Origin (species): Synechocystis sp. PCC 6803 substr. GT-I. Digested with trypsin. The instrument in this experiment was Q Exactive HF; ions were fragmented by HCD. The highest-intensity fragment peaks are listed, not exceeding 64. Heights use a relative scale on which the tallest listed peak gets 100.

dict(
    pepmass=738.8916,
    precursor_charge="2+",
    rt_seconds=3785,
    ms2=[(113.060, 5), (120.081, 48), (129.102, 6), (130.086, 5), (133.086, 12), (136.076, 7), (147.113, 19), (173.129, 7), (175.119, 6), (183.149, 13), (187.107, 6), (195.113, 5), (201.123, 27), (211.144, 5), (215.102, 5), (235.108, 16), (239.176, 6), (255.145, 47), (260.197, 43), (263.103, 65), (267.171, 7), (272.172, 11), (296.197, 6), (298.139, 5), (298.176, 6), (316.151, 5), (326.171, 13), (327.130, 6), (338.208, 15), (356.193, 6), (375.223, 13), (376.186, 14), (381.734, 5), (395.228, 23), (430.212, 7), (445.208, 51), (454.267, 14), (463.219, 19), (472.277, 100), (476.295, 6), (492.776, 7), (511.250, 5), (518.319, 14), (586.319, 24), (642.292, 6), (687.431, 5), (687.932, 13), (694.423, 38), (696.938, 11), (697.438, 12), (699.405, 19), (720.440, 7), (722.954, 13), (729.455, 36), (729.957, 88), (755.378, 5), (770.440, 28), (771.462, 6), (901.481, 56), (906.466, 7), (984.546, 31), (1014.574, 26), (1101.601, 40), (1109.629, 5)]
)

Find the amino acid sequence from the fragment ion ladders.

Neutral precursor mass: 1475.769 Da, from m/z 738.8916 at charge 2+.

y series from the C-terminal end, starting value H2O + H+ (19.018):
y1 147.113: +128.095 = K
y2 260.197: +113.084 = L/I
y3 375.223: +115.026 = a mass that would fit D
y4 472.277: +97.054 = P
y5 586.319: +114.042 = N
y6 699.405: +113.086 = L/I
y7 770.440: +71.035 = A
y8 901.481: +131.041 = M
y9 1014.574: +113.093 = L/I
y10 1101.601: +87.027 = S
Intact peptide (MH+) less the final y ion: 375.17 = a gap (residues unknown)

The b ions, taken from the N-terminus, build up from a proton (1.007):
b2 263.103: +262.096 = possibly D + F, or M + M (order not shown)
b3 376.186: +113.083 = L/I
b4 463.219: +87.033 = S

Putting the steps together: <262.096>LSLMALNP<115.026>LK. This is not a full sequence. L stands for leucine or isoleucine, which have the same mass.

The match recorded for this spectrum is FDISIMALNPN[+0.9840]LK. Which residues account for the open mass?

FD weighs 262.095, for the gap of 262.096.
N[+0.9840] weighs 115.027, for the gap of 115.026.
Calculated mass 1475.769 Da; observed 1475.769 Da.

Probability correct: 0.99
Peaks accounted for: {"imm(F)": 120.081, "y1-H2O": 129.102, "y1-NH3": 130.086, "y1": 147.113, "int(IS-CO)": 173.129, "int(IS)": 201.123, "a2": 235.108, "y2": 260.197, "b2": 263.103, "int(DIS-H2O)": 298.139, "int(DIS)": 316.151, "int(PN[+0.9840]L)": 326.171, "int(NPN[+0.9840])": 327.130, "y3": 375.223, "b3": 376.186, "int(MALN)": 430.212, "b4-H2O": 445.208, "y4-H2O": 454.267, "b4": 463.219, "y4": 472.277, "y5": 586.319, "y6": 699.405, "y7": 770.440, "y8": 901.481, "y9": 1014.574, "y10": 1101.601}